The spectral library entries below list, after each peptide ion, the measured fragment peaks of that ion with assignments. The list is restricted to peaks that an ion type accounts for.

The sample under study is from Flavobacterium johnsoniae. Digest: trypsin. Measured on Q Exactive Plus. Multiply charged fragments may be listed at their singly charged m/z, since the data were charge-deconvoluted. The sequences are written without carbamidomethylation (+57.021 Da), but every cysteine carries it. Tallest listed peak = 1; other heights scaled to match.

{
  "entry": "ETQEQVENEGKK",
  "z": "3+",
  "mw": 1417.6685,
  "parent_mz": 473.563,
  "data": [[101.071, 0.45, "immonium Q"], [102.055, 0.47, "a1"], [129.103, 0.66, "y1-H2O"], [130.086, 0.26, "y1-NH3"], [147.113, 0.33, "y1"], [186.123, 0.14, "internal GK"], [201.123, 0.08, "internal VE-CO"], [212.103, 0.10, "internal TQ-H2O"], [213.087, 0.33, "b2-H2O"], [229.117, 0.13, "internal VE"], [230.114, 0.08, "internal TQ"], [240.097, 0.24, "internal QE-H2O"], [258.108, 0.37, "internal QE"], [279.647, 0.08, "y5-NH3 2+"], [332.229, 0.22, "y3"], [341.148, 0.11, "b3-H2O"], [343.676, 0.11, "y6-H2O 2+"], [402.218, 0.15, "y7 2+"], [457.241, 0.26, "y8-H2O 2+"], [461.273, 0.16, "y4"], [470.190, 0.09, "b4-H2O"], [575.317, 0.68, "y5"], [585.794, 0.25, "y10-H2O 2+"], [686.344, 0.21, "y6-H2O"], [704.358, 1.00, "y6"], [803.425, 0.39, "y7"], [914.462, 0.91, "y8-NH3"], [1042.513, 0.50, "y9-H2O"], [1171.562, 0.77, "y10-NH3"]]
}
Estimated probability: 99%

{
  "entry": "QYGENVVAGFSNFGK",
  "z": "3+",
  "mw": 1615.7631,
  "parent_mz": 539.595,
  "data": [[120.081, 0.48, "immonium F"], [129.102, 0.10, "y1-H2O"], [136.076, 0.13, "immonium Y"], [143.118, 0.08, "internal VA-CO"], [147.112, 0.10, "y1"], [171.112, 0.05, "internal VA"], [187.071, 0.15, "internal GE"], [204.134, 0.10, "y2"], [292.127, 0.07, "b2"], [301.113, 0.13, "internal GEN"], [349.148, 0.11, "b3"], [351.201, 0.14, "y3"], [460.180, 0.09, "b4-H2O"], [461.170, 0.05, "b4-NH3"], [465.245, 0.07, "y4"], [535.251, 0.10, "y5-NH3"], [552.278, 0.26, "y5"], [574.223, 0.15, "b5-H2O"], [592.235, 0.40, "b5"], [663.310, 0.05, "a6"], [673.290, 0.25, "b6-H2O"], [674.276, 0.54, "b6-NH3"], [691.303, 0.17, "b6"], [699.347, 0.16, "y6"], [756.367, 0.72, "y7"], [827.404, 1.00, "y8"], [926.460, 0.05, "y9"]]
}
Estimated probability: 99%